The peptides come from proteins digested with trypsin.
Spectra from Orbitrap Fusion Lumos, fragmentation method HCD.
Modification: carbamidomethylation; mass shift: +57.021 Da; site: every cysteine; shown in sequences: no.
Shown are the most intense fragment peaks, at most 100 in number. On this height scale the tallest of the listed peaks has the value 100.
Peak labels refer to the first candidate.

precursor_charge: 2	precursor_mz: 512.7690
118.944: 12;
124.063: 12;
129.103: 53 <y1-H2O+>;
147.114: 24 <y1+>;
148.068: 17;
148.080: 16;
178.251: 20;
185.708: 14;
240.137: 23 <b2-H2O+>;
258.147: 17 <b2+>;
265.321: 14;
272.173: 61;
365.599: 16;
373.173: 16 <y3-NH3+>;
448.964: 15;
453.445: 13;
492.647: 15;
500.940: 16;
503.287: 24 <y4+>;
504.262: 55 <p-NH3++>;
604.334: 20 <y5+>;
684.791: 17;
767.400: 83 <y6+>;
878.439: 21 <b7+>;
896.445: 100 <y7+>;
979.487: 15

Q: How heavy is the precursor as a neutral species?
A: First m/z − 1.00728, then × 2: 1023.523 Da.

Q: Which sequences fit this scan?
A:
#1 KEYTLNEK (confidence 99%)

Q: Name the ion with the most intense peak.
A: mz=896.445; ion=y7+; description=the last 7 residues (EYTLNEK), charge 1+